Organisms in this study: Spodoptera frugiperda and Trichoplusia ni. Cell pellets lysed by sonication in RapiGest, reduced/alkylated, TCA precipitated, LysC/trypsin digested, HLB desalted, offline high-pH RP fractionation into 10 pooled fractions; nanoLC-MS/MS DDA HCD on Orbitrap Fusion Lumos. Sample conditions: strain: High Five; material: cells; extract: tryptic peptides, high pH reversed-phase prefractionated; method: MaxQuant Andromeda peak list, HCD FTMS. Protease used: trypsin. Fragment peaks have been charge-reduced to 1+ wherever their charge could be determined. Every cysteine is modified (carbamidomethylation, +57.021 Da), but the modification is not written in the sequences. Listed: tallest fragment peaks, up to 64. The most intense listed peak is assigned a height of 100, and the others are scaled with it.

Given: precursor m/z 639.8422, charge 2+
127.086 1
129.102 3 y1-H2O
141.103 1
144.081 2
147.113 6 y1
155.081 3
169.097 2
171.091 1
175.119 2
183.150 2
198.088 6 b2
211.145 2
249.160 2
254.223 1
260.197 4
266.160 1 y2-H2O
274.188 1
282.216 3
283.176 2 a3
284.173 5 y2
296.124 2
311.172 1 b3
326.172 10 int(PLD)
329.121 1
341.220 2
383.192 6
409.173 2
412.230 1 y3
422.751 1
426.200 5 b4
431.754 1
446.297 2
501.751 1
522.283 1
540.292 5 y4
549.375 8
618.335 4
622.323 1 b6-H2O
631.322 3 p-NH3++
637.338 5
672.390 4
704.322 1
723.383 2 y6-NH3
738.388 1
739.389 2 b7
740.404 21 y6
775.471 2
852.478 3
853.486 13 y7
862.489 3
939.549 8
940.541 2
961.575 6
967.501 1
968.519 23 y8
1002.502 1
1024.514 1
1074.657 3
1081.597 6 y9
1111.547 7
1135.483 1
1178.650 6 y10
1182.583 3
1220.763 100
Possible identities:
#1 [+43.0058]-GPLDITVQQHK, very likely, 85%
Precursor error: -2.3 ppm
Share of listed intensity explained: 36%
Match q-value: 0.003
Neutral mass: 1277.670 Da
Residues the ladder does not order: T6-V7